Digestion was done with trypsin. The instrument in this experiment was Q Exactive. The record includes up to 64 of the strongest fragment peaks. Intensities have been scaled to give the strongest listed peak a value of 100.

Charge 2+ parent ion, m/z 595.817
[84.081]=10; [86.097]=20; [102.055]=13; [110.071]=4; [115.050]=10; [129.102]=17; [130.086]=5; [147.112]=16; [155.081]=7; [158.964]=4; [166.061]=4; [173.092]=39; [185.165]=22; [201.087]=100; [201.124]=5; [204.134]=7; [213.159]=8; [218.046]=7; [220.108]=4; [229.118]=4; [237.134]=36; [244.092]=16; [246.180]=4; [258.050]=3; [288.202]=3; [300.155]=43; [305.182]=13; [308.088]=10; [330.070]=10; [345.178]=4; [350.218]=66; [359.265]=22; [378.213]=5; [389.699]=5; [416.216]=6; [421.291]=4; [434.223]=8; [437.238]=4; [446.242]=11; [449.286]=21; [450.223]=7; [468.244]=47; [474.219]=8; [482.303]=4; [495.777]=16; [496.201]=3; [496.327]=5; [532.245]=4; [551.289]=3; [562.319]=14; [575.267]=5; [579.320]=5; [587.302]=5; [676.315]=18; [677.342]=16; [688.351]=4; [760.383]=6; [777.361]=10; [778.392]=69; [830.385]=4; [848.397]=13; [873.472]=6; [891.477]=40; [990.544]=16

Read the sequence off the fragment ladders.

The precursor ion (m/z 595.817, charge 2+) has a neutral mass of 1189.619 Da.

y series (read from the C-terminus; start 19.018, water plus a proton):
y1 147.112: +128.094 = K
y2 204.134: +57.022 = G
y3 305.182: +101.048 = T
y4 434.223: +129.041 = E
y5 562.319: +128.096 = K
y6 677.342: +115.023 = D
y7 778.392: +101.050 = T
y8 891.477: +113.085 = L/I
y9 990.544: +99.067 = V
From: last y ion; to: whole peptide (MH+); difference: 200.08 = a gap consistent with A + E

From a start of one proton (1.007), the b ions read from the N-terminal end:
b2 201.087: +200.080 = a gap consistent with A + E
b3 300.155: +99.068 = V

What the steps support is {200.080}VLTDKETGK; they leave the rest open. Mass does not tell L from I, so L stands for either.

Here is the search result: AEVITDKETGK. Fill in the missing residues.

- AE: calculated 200.080, observed 200.080
The whole peptide comes to 1189.619 Da, against 1189.619 measured.

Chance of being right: 0.99
Peak identities:
- 84.081: Imm-K-NH3
- 86.097: Imm-L/I
- 102.055: Imm-E
- 129.102: y1-H2O
- 130.086: y1-NH3
- 147.112: y1
- 173.092: a2
- 185.165: internal VI-CO
- 201.087: b2
- 201.124: internal EV-CO
- 204.134: y2
- 213.159: internal VI
- 229.118: internal EV
- 300.155: b3
- 305.182: y3
- 345.178: internal TDK
- 389.699: y7(2+)
- 416.216: y4-H2O
- 434.223: y4
- 437.238: y8-H2O(2+)
- 446.242: y8(2+)
- 474.219: internal TDKE
- 495.777: y9(2+)
- 551.289: y10-H2O(2+)
- 562.319: y5
- 587.302: precursor-NH3(2+)
- 677.342: y6
- 760.383: y7-H2O
- 778.392: y7
- 873.472: y8-H2O
- 891.477: y8
- 990.544: y9